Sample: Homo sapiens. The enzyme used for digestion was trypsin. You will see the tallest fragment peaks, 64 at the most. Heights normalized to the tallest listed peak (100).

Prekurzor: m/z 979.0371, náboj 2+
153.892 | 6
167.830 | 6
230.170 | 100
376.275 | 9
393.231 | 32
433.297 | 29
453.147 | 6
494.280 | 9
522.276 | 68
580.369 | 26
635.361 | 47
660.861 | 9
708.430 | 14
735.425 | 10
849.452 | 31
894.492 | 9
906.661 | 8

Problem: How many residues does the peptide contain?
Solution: 14 residues in total.

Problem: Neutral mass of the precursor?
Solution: 1956.060 Da, calculated as (m/z − 1.00728) × 2.

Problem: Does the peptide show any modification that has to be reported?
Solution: Yes, report a TMT 6/10/11-plex tag on the N-terminus and a TMT 6/10/11-plex tag on K14.

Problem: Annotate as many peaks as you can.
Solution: whole tag at 230.170; y1 at 376.275; b1 at 393.231; y2 at 433.297; a2 at 494.280; b2 at 522.276; y3 at 580.369; b3 at 635.361; y5 at 708.430; b5 at 849.452; y7 at 894.492

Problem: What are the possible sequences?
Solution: (tmt)-YEIVDTLGEGAFGK(tmt)
Assignment confidence: 99%

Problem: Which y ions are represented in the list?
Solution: y1, y2, y3, y5 and y7.

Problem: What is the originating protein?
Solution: Dual specificity protein kinase CLK1 (CLK1, P49759), residues 161 to 174 (shared; other genes: 1).

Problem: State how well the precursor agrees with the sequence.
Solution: The calculated m/z is 979.0378, so the error is -0.7 ppm.

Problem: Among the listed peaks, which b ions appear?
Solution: b1, b2, b3 and b5.